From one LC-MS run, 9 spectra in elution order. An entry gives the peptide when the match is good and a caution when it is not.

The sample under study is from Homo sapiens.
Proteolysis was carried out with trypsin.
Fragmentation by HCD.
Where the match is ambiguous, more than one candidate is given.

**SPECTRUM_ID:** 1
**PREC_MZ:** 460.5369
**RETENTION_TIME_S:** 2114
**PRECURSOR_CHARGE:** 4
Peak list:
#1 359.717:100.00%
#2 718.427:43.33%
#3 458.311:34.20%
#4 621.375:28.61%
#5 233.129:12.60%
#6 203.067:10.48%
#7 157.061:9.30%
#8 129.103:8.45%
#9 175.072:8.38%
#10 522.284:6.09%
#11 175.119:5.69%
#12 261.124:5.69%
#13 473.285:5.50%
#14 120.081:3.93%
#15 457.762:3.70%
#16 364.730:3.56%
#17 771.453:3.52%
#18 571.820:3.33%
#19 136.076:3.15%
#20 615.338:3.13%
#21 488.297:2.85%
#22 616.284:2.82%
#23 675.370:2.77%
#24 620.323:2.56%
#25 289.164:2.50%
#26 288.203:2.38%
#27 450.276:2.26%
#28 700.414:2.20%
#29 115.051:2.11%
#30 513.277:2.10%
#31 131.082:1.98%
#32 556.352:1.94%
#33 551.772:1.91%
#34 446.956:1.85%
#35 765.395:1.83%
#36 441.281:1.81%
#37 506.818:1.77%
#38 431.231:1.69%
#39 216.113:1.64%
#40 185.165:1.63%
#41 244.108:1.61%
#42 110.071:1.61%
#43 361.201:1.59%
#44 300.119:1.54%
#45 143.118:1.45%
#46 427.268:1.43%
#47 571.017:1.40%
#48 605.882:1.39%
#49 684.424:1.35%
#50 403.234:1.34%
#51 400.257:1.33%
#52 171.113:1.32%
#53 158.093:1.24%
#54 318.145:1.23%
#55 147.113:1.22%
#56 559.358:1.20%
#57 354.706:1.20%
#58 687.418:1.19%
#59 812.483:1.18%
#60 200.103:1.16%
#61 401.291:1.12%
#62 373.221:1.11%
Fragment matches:
y1-NH3: 158.093
y1: 175.119
y3: 289.164
y9 2+: 450.276
y5: 473.285
y10 2+: 506.818
y11 2+: 556.352
y17 3+: 571.017
y12 2+: 605.882
y7: 700.414
y8: 771.453
Putative peptide: KLGSKDVVIKAQVLAGGR (confidence 0.99)
Calculated mass: 1838.1102 Da
Bonds covered: 10 of 17

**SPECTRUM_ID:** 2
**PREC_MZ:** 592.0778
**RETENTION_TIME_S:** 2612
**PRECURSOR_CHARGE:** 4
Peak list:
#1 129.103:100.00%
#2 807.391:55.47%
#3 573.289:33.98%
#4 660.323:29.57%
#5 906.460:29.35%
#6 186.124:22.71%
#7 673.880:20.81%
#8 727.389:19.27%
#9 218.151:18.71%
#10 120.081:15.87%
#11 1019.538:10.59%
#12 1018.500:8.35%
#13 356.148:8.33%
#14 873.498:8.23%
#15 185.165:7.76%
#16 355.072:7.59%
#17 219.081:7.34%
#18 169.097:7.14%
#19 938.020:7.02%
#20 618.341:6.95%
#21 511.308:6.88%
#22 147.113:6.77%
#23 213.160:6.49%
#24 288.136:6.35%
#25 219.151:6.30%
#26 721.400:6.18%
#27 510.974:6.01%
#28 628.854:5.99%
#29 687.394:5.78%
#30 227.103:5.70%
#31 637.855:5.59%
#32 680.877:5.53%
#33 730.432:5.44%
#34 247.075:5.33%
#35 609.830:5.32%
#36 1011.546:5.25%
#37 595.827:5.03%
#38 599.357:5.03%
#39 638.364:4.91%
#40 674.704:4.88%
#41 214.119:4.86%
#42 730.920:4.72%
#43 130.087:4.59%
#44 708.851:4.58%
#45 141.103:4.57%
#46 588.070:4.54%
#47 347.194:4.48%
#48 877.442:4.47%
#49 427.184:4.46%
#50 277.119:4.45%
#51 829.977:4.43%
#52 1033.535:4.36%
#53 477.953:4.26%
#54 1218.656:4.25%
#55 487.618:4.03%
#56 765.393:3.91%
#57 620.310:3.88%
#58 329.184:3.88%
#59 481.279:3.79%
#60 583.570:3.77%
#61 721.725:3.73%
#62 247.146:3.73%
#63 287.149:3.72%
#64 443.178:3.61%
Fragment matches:
imm. F: 120.081
y1-H2O: 129.103
y1-NH3: 130.087
y1: 147.113
b2-NH3: 169.097
int(IV-CO): 185.165
b2: 186.124
int(IV): 213.160
int(GGV): 214.119
y2: 218.151
int(VF-CO): 219.151
int(PE): 227.103
int(VF): 247.146
int(FE): 277.119
y5 2+: 287.149
y3-H2O: 329.184
y3: 347.194
int(PEE): 356.148
int(PEEA): 427.184
int(SPEE): 443.178
y5: 573.289
b13 2+: 609.830
b6: 620.310
y6: 660.323
b14 2+: 673.880
y19 3+: 674.704
y13 2+: 680.877
y21 3+: 727.389
y7: 807.391
y16 2+: 829.977
y17 2+: 873.498
b9: 877.442
y8: 906.460
y18 2+: 938.020
y19 2+: 1011.546
y9: 1019.538
b13: 1218.656
Putative peptide: GKGTFESGLKGGVKIVFSPEEAK (confidence 0.99)
Calculated mass: 2364.2689 Da
Bonds covered: 16 of 22

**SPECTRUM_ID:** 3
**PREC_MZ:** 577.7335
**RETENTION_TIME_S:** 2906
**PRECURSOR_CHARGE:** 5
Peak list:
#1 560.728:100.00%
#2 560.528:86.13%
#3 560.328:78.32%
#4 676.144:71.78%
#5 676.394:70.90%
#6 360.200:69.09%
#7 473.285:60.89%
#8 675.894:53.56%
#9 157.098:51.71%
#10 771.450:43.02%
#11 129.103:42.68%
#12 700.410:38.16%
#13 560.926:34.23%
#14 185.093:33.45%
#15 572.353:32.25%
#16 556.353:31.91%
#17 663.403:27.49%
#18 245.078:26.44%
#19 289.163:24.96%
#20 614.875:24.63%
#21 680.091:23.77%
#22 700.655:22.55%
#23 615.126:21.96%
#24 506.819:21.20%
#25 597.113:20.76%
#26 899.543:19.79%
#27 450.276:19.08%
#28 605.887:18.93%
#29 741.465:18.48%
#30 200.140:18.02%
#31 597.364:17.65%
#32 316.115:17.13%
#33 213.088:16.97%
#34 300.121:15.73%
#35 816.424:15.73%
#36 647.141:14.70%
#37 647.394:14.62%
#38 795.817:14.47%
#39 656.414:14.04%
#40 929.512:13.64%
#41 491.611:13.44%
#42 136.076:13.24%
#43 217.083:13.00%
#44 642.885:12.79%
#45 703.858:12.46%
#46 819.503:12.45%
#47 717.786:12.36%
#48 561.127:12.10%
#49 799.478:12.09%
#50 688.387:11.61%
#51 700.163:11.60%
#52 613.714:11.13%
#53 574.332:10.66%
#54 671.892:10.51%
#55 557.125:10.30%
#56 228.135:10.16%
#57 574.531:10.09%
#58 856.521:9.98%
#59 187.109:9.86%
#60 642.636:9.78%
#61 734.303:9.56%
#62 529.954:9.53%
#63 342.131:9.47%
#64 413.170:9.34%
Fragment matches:
imm. Y: 136.076
a2: 157.098
b2: 185.093
int(AK): 200.140
int(PD): 213.088
int(DE-CO): 217.083
int(QV): 228.135
int(DE): 245.078
y3: 289.163
b3: 300.121
int(DEA): 316.115
int(PDE): 342.131
y4: 360.200
int(PDEA): 413.170
y9 2+: 450.276
y5: 473.285
y10 2+: 506.819
y11 2+: 556.353
y27 5+: 560.328
y27 5+ iso1: 560.528
y27 5+ iso2: 560.728
y27 5+ iso3: 560.926
y6: 572.353
precursor-NH3 5+: 574.332
precursor-NH3 5+ iso1: 574.531
y12 2+: 605.887
y18 3+: 613.714
y19 3+: 656.414
y13 2+: 663.403
y20 3+: 680.091
y7: 700.410
y21 3+: 717.786
b7: 734.303
y22 3+: 741.465
y8: 771.450
y23 3+: 795.817
y16 2+: 799.478
y24 3+: 819.503
y9: 899.543
Putative peptide: SPDEAYAIAKKLGSKDVVIKAQVLAGGR (confidence 0.99)
Calculated mass: 2883.6182 Da
Bonds covered: 22 of 27

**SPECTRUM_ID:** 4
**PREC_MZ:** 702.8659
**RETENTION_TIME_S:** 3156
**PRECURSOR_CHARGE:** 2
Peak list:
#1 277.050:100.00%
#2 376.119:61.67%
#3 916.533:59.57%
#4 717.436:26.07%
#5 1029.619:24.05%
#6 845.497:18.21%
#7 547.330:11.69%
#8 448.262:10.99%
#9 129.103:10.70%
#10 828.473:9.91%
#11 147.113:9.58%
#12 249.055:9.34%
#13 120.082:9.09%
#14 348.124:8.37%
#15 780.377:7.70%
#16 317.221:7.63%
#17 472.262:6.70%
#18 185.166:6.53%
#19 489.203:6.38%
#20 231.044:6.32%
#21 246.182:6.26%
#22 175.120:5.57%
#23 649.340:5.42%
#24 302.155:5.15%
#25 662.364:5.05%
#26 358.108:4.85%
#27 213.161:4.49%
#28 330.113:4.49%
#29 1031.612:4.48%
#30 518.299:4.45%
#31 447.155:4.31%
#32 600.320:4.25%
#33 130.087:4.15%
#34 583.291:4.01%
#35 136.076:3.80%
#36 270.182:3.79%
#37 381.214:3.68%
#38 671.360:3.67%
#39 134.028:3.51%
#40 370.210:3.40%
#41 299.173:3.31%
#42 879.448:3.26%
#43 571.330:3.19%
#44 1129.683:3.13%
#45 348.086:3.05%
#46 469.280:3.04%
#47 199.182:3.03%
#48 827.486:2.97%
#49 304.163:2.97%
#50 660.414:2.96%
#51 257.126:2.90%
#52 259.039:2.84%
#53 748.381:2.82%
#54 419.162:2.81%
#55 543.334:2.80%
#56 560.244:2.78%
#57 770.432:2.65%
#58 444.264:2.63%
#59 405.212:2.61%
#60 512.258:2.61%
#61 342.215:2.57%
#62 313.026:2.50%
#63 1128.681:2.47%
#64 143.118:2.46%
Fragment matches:
y1-H2O: 129.103
y1-NH3: 130.087
y1: 147.113
y2: 246.182
int(AQG): 257.126
int(GIV): 270.182
int(QGI): 299.173
int(VMA): 302.155
y3: 317.221
int(IAQG): 370.210
y4: 448.262
y5: 547.330
y6: 660.414
y7: 717.436
y8-NH3: 828.473
y8: 845.497
y9: 916.533
y10: 1029.619
y11: 1128.681
y11 iso1: 1129.683
Putative peptide: C[+57.0215]DVIAQGIVMAVK at M+1 (confidence 0.90)
Calculated mass: 1402.7312 Da
Bonds covered: 11 of 12

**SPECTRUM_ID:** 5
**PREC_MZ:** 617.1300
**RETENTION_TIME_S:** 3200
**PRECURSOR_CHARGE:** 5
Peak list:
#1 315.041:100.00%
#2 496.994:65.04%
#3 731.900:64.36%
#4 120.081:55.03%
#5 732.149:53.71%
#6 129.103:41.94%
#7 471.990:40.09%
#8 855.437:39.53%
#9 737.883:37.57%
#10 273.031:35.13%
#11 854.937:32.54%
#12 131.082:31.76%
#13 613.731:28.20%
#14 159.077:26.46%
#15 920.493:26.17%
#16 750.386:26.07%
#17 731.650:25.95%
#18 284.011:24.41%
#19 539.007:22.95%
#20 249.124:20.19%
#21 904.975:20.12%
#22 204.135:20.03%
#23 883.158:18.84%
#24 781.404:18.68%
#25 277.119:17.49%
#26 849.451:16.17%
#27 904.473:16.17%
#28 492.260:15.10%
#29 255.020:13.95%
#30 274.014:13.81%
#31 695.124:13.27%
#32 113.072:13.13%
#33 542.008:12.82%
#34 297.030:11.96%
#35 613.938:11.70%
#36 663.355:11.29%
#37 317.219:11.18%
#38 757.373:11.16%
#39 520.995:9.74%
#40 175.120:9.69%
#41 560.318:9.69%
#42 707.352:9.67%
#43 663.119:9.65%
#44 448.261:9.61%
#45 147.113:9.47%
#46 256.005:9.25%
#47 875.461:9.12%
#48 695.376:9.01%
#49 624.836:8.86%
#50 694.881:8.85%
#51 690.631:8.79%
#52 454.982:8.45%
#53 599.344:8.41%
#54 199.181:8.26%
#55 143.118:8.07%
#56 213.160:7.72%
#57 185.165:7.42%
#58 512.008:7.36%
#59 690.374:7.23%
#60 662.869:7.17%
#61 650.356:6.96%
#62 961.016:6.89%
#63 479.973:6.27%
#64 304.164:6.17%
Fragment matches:
imm. F: 120.081
y1-H2O: 129.103
a2: 131.082
y1: 147.113
b2: 159.077
y2: 204.135
y3: 317.219
y4: 448.261
y14 3+: 492.260
y11 2+: 560.318
precursor-NH3 5+: 613.731
y12 2+: 624.836
y6: 663.355
y14 2+: 737.883
y7: 750.386
y15 2+: 781.404
y8: 849.451
y16 2+: 854.937
y16 2+ iso1: 855.437
y26 3+: 883.158
y17 2+: 904.473
y17 2+ iso1: 904.975
y9: 920.493
y18 2+: 961.016
Putative peptide: GTFESGLKGGVKIVFSPEEAKAVSSQMIGK (confidence 0.90)
Calculated mass: 3080.6216 Da
Bonds covered: 17 of 29

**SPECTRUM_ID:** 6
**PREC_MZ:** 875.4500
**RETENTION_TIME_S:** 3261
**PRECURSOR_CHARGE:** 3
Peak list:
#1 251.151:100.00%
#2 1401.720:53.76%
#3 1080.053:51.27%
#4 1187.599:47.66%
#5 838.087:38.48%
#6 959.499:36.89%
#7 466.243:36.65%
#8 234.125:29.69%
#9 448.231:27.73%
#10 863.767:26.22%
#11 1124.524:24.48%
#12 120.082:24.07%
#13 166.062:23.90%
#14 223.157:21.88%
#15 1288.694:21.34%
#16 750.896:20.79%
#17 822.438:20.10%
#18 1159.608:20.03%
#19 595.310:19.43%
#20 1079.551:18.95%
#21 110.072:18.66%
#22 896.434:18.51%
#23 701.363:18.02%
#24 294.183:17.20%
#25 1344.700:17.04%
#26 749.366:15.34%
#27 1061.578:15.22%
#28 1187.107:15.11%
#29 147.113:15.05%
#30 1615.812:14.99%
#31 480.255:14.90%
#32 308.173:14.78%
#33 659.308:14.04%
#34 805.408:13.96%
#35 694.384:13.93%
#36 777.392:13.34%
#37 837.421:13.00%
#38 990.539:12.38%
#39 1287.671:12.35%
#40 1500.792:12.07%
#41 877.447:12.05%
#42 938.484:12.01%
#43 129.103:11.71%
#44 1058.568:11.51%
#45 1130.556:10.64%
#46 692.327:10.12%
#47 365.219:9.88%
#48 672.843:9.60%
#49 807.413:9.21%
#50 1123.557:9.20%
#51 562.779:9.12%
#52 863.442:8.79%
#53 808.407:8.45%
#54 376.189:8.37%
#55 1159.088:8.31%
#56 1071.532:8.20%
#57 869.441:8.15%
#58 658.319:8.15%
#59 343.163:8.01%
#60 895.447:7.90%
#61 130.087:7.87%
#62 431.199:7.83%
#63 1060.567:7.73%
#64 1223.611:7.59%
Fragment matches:
imm. H: 110.072
imm. F: 120.082
y1-H2O: 129.103
y1-NH3: 130.087
y1: 147.113
a2: 223.157
b2: 251.151
y2: 294.183
b3: 308.173
y3: 365.219
int(N[+0.9840]FL): 376.189
b5-H2O: 448.231
b5: 466.243
y8 2+: 480.255
b11 2+: 562.779
y5: 595.310
int(PAN[+0.9840]FLD): 659.308
y13 2+: 672.843
y6: 694.384
y14 2+: 701.363
b8: 749.366
y15 2+: 750.896
y7-NH3: 805.408
y16 2+: 808.407
y7: 822.438
precursor-H2O 3+: 869.441
b9: 896.434
y18 2+: 938.484
y8: 959.499
y9: 1058.568
y21-NH3 2+: 1071.532
y21 2+: 1080.053
b23 2+: 1130.556
y23 2+: 1159.088
y10: 1159.608
y24 2+: 1187.599
b12: 1223.611
y12: 1287.671
y13: 1344.700
y14: 1401.720
y15: 1500.792
y16: 1615.812
Putative peptide: LHGGTPAN[+0.9840]FLDVGGGATVHQVTEAFK (confidence 0.99)
Calculated mass: 2623.3031 Da
Bonds covered: 19 of 25

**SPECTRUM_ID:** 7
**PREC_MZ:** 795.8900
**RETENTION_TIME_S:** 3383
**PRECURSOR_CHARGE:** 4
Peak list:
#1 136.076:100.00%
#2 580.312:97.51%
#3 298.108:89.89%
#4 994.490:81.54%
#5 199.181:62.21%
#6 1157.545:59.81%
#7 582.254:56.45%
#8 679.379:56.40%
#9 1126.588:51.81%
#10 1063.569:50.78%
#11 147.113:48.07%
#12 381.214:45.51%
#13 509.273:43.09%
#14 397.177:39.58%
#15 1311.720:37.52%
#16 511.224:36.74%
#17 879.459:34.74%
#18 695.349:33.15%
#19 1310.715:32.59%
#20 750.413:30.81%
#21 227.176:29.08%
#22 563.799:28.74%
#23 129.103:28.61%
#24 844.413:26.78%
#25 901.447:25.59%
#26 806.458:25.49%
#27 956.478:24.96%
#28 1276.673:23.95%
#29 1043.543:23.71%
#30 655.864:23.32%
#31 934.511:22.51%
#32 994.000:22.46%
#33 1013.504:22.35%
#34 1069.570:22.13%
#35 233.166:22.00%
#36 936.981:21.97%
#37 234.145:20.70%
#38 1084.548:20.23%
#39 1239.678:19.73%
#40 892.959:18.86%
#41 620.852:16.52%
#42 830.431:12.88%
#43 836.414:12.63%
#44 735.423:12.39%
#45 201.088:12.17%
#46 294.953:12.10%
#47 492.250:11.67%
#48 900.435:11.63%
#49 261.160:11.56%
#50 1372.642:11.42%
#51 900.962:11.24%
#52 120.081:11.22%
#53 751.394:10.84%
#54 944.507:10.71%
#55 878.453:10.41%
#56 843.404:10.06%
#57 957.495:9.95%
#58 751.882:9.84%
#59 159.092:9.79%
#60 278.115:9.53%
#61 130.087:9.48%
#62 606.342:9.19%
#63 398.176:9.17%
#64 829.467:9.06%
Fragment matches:
imm. F: 120.081
y1-H2O: 129.103
y1-NH3: 130.087
imm. Y: 136.076
y1: 147.113
a2: 199.181
int(AE): 201.088
b2: 227.176
y2: 234.145
y3: 381.214
y4-NH3: 492.250
y4: 509.273
b10 2+: 563.799
y5: 580.312
b12 2+: 655.864
y6: 679.379
y7: 750.413
y8: 879.459
b8: 956.478
y9: 994.490
b9: 1069.570
b10: 1126.588
y10: 1157.545
b11: 1239.678
b12: 1310.715
b12 iso1: 1311.720
y12: 1372.642
Putative peptide: LLAETHYQLGLAYGYN[+0.9840]SQYDEAVAQFSK (confidence 0.60); or LLAETHYQLGLAYGYNSQYDEAVAQFSK at M+1 (confidence 0.20); or LLAETHYQLGLAYGYNSQ[+0.9840]YDEAVAQFSK (confidence 0.15)

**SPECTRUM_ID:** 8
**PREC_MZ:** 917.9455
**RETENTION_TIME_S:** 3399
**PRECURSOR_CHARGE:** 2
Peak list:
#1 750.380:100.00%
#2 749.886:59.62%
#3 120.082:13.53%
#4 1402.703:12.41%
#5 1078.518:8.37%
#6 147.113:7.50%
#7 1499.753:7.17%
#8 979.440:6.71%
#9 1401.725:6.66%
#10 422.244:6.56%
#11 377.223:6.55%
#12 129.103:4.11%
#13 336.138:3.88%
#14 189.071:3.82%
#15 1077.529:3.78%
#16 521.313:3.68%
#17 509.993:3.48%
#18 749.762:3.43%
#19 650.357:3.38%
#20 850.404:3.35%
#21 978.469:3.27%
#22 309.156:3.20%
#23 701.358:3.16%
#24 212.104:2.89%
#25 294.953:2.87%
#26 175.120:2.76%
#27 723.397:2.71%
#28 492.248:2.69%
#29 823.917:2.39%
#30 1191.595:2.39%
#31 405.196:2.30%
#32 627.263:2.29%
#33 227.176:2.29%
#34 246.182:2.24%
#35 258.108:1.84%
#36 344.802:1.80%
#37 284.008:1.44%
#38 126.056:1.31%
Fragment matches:
imm. F: 120.082
y1-H2O: 129.103
y1: 147.113
b2: 189.071
int(PN): 212.104
y2: 246.182
int(PPN): 309.156
b3: 336.138
y3: 377.223
int(PPNI): 422.244
y4: 492.248
int(PPNIV): 521.313
b6-NH3: 627.263
int(PPNIVE): 650.357
y14 2+: 750.380
y15 2+: 823.917
y8: 850.404
y9: 979.440
y10: 1078.518
y11: 1191.595
y13: 1402.703
y14: 1499.753
Putative peptide: MGFPPNIVESAAEN[+0.9840]MVK (confidence 0.99)
Calculated mass: 1833.8641 Da
Bonds covered: 11 of 16

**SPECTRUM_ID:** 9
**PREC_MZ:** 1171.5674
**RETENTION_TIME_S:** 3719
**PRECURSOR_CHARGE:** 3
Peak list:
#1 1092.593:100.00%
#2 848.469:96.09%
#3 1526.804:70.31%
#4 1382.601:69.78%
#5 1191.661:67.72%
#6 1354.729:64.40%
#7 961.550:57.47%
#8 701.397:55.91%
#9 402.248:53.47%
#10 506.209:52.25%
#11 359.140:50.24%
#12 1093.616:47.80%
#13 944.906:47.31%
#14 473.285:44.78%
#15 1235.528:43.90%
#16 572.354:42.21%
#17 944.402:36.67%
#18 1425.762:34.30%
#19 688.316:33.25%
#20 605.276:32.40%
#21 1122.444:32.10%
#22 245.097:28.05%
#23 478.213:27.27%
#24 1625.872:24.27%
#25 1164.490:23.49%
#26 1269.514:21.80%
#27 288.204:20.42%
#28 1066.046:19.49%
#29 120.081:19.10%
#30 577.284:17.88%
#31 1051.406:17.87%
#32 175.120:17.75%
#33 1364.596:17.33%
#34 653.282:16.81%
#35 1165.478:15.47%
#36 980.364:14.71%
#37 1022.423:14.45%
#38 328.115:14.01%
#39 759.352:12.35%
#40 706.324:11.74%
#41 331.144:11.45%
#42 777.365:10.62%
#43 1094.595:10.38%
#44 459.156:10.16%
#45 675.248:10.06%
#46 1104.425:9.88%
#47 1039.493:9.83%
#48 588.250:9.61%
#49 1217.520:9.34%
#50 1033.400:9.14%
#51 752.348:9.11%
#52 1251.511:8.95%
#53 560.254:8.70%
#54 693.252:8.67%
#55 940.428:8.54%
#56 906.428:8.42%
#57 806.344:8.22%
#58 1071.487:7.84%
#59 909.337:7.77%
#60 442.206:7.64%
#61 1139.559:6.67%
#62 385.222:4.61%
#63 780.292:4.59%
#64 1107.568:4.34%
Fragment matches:
imm. F: 120.081
y1: 175.120
int(PM[+15.9949]): 245.097
y2: 288.204
int(PDD): 328.115
int(PM[+15.9949]N): 359.140
y3-NH3: 385.222
y3: 402.248
int(PDDM): 459.156
y4: 473.285
int(FPM[+15.9949]N): 506.209
y5: 572.354
int(PM[+15.9949]NFV): 605.276
y6: 701.397
int(PM[+15.9949]NFVT): 706.324
b7: 806.344
y7: 848.469
y8: 961.550
b9: 1022.423
y18 2+: 1066.046
y9: 1092.593
b11: 1164.490
y10: 1191.661
b12-H2O: 1217.520
b12: 1235.528
y11: 1354.729
b13-H2O: 1364.596
b13: 1382.601
y12: 1425.762
y13: 1526.804
y14: 1625.872
Putative peptide: IPDDMSFSEAAAFPM[+15.9949]NFVTAYVMLFEVANLR (confidence 0.99)
Calculated mass: 3511.6502 Da
Bonds covered: 19 of 30